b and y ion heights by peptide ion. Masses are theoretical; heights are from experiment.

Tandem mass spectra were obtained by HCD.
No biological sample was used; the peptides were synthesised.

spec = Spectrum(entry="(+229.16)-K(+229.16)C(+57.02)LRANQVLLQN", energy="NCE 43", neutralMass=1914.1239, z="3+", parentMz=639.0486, mz=np.array([133.061,261.119,294.218,430.775,508.826,544.344,587.428,601.366,665.395,714.929,771.471,828.013]), intensity=np.array([0.16,0.04,0.03,0.03,0.04,0.02,0.03,0.28,1.00,0.46,0.21,0.02]), annotation=["y1","y2","b1 2+","b3 2+","b4 2+","b5 2+","b1","b6 2+","b7 2+","b8 2+","b9 2+","b10 2+"])

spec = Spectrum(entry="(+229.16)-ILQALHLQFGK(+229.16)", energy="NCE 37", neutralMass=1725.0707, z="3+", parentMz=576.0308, mz=np.array([343.254,376.276,433.297,453.292,456.338,479.787,509.834,573.863,580.366,584.397,647.398,655.434,708.424,768.518,821.508,905.577,958.567,1018.661]), intensity=np.array([0.11,0.09,0.43,0.55,0.10,0.09,0.10,0.11,0.65,0.29,0.02,0.74,0.58,1.00,0.34,0.06,0.05,0.01]), annotation=["b1","y1","y2","b6 2+","b2","y6 2+","b7 2+","b8 2+","y3","b3","b9 2+","b4","y4","b5","y5","b6","y6","b7"])

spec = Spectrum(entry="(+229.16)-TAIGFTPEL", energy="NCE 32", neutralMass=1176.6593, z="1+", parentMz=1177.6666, mz=np.array([331.218,358.197,402.255,459.245,515.339,572.361,719.429,820.477,1046.572]), intensity=np.array([0.26,0.19,0.64,0.06,0.68,0.68,0.87,1.00,0.12]), annotation=["b1","y3","b2","y4","b3","b4","b5","b6","b8"])

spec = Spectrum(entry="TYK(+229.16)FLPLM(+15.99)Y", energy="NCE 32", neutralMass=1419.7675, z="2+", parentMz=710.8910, mz=np.array([182.081,265.118,329.117,385.226,441.768,442.201,490.294,539.253,546.836,620.354,622.376,652.337,769.445,882.529,979.581,1092.666]), intensity=np.array([0.01,0.21,0.42,0.02,0.02,0.07,0.07,0.38,0.02,0.01,0.41,0.03,0.76,1.00,0.05,0.14]), annotation=["y1","b2","y2","b4 2+","b5 2+","y3","b6 2+","y4","b7 2+","b8 2+","b3","y5","b4","b5","b6","b7"])

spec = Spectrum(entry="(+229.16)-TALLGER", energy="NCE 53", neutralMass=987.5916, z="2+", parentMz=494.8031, mz=np.array([175.119,304.162,331.218,361.183,402.255,474.267,515.339,587.351,628.423,658.388,685.445]), intensity=np.array([0.74,0.04,0.52,0.09,1.00,0.07,0.45,0.04,0.05,0.02,0.02]), annotation=["y1","y2","b1","y3","b2","y4","b3","y5","b4","y6","b5"])

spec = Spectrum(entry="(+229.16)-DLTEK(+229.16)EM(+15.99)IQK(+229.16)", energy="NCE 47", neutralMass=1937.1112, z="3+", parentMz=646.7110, mz=np.array([345.197,376.276,458.281,504.334,523.318,559.329,587.840,617.418,688.371,1174.672]), intensity=np.array([1.00,0.46,0.36,0.37,0.16,0.36,0.28,0.18,0.41,0.04]), annotation=["b1","y1","b2","y2","b5 2+","b3","b6 2+","y3","b4","b6"])